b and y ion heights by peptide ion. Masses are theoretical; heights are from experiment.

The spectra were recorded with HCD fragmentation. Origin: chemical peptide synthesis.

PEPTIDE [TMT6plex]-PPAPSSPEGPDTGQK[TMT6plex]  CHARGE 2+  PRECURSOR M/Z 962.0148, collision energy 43
    327.223 <3798> = b1
    376.276 <9999> = y1
    424.276 <1800> = b2
    495.313 <9701> = b3
    504.334 <2500> = y2
    561.356 <5097> = y3
    592.366 <300> = b4
    662.403 <7797> = y4
    679.398 <1800> = b5
    766.430 <1800> = b6
    777.430 <500> = y5
    874.483 <1899> = y6
    931.505 <3501> = y7
    992.525 <800> = b8
    1049.547 <300> = b9
    1060.547 <300> = y8
    1157.600 <1999> = y9
    1244.632 <400> = y10
    1261.626 <400> = b11
    1428.717 <500> = y12

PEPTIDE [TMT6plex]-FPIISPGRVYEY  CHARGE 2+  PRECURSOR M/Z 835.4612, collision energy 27
    377.239 <6201> = b1
    474.291 <100> = b2
    549.337 <400> = b8++
    587.375 <500> = b3
    598.871 <200> = b9++
    647.346 <300> = y11++
    680.403 <400> = b10++
    700.460 <900> = b4
    744.924 <2400> = b11++
    787.492 <900> = b5
    883.431 <600> = y7
    970.463 <1200> = y8
    1083.547 <900> = y9
    1196.631 <300> = y10
    1293.684 <9999> = y11

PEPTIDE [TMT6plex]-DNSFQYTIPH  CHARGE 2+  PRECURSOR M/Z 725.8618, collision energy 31
    156.077 <2400> = y1
    253.130 <9999> = y2
    345.197 <200> = b1
    366.214 <200> = y3
    459.240 <100> = b2
    546.272 <400> = b3
    693.341 <700> = b4
    821.399 <1300> = b5
    984.462 <700> = b6
    1085.510 <1899> = b7
    1198.594 <1500> = b8

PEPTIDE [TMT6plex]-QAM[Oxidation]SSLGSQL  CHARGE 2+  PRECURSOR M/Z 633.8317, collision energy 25
    132.102 <2253> = y1
    260.160 <7885> = y2
    347.193 <3098> = y3
    404.214 <3520> = y4
    517.298 <1691> = y5
    576.301 <2253> = b3
    663.333 <2394> = b4
    750.365 <7040> = b5
    863.449 <9999> = b6
    920.471 <5493> = b7
    1007.503 <3942> = b8

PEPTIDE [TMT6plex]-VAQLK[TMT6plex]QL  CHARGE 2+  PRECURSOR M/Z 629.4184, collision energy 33
    329.239 <9999> = b1
    400.276 <4399> = b2
    499.842 <9398> = b5++
    528.334 <3701> = b3
    563.871 <9999> = b6++
    617.418 <5898> = y3
    641.418 <3401> = b4
    730.502 <3200> = y4
    858.561 <3000> = y5
    929.598 <8500> = y6